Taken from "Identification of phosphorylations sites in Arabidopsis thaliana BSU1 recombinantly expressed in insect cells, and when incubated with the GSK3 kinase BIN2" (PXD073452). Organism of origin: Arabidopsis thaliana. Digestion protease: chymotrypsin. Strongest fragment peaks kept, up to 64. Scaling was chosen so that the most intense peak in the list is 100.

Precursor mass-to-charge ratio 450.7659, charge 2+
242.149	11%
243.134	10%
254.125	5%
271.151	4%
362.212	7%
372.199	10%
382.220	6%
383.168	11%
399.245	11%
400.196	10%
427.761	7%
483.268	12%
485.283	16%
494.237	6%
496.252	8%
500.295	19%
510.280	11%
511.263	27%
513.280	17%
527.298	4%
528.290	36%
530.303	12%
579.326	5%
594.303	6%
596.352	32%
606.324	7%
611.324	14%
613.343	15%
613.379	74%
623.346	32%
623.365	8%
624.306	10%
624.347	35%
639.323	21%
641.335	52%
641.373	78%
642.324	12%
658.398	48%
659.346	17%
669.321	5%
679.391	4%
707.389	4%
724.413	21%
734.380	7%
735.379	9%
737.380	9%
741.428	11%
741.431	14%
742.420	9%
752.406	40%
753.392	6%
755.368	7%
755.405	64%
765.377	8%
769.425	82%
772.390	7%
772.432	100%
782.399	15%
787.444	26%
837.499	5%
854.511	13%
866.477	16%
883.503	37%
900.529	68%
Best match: KNRELQL
Confidence in the match: possible
Other possibilities: KNRELQI - possible
Peak identities, taking the likeliest candidate:
242.149	11% (y2-H2O)
243.134	10% (y2-NH3)
254.125	5% (?)
271.151	4% (internal-NR)
362.212	7% (?)
372.199	10% (?)
382.220	6% (b3-NH3)
383.168	11% (?)
399.245	11% (b3)
400.196	10% (internal-NRE)
427.761	7% (?)
483.268	12% (?)
485.283	16% (?)
494.237	6% (?)
496.252	8% (?)
500.295	19% (a4)
510.280	11% (b4-H2O)
511.263	27% (b4-NH3)
513.280	17% (internal-NREL)
527.298	4% (?)
528.290	36% (b4)
530.303	12% (?)
579.326	5% (?)
594.303	6% (?)
596.352	32% (?)
606.324	7% (?)
611.324	14% (?)
613.343	15% (?)
613.379	74% (a5)
623.346	32% (?)
623.365	8% (b5-H2O)
624.306	10% (?)
624.347	35% (b5-NH3)
639.323	21% (?)
641.335	52% (?)
641.373	78% (b5)
642.324	12% (?)
658.398	48% (y5)
659.346	17% (?)
669.321	5% (?)
679.391	4% (?)
707.389	4% (?)
724.413	21% (?)
734.380	7% (?)
735.379	9% (?)
737.380	9% (?)
741.428	11% (?)
741.431	14% (?)
742.420	9% (?)
752.406	40% (b6-NH3)
753.392	6% (?)
755.368	7% (?)
755.405	64% (y6-NH3)
765.377	8% (?)
769.425	82% (b6)
772.390	7% (?)
772.432	100% (y6)
782.399	15% (?)
787.444	26% (?)
837.499	5% (?)
854.511	13% (?)
866.477	16% (?)
883.503	37% (?)
900.529	68% (prec)